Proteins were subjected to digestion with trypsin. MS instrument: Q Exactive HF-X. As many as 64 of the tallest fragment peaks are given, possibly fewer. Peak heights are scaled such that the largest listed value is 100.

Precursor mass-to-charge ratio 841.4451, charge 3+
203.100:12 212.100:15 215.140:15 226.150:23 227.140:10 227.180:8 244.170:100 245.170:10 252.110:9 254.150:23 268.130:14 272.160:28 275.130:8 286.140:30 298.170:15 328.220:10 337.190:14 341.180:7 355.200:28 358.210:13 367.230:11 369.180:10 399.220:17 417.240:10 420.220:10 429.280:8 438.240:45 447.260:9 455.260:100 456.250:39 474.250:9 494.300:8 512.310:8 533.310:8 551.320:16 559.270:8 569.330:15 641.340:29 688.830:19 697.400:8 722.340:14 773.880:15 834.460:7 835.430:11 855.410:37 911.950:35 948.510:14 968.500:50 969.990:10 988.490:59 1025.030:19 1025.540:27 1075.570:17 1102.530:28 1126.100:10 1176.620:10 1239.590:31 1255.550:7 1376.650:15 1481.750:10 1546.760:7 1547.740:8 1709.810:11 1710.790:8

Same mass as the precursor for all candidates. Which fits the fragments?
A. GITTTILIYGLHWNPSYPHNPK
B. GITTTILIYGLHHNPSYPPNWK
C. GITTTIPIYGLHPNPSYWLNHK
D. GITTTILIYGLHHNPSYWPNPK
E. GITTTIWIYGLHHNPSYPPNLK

GITTTILIYGLHHNPSYWPNPK, option D. Series b and y, matched ions: 17 for A, 18 for B, 7 for C, 21 for D and 7 for E.

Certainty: 0.99
Identified fragments:
| m/z | ion |
|---|---|
| 215.140 | int IT |
| 227.140 | y2-NH3+ |
| 244.170 | y2+ |
| 252.110 | int HN |
| 254.150 | b3-H2O+ |
| 272.160 | b3+ |
| 328.220 | int TIL |
| 341.180 | y3-NH3+ |
| 355.200 | b4-H2O+ |
| 358.210 | y3+ |
| 438.240 | y4-NH3+ |
| 447.260 | int LIYG |
| 455.260 | y4+ |
| 456.250 | b5-H2O+ |
| 474.250 | b5+ |
| 569.330 | b6-H2O+ |
| 641.340 | y5+ |
| 688.830 | y11++ |
| 773.880 | y13++ |
| 835.430 | parent-H2O+++ |
| 855.410 | y14++ |
| 911.950 | y15++ |
| 968.500 | y16++ |
| 988.490 | y8+ |
| 1025.030 | y17++ |
| 1025.540 | b18-H2O++ |
| 1075.570 | y18++ |
| 1102.530 | y9+ |
| 1126.100 | y19++ |
| 1176.620 | y20++ |
| 1239.590 | y10+ |
| 1376.650 | y11+ |
| 1546.760 | y13+ |
| 1709.810 | y14+ |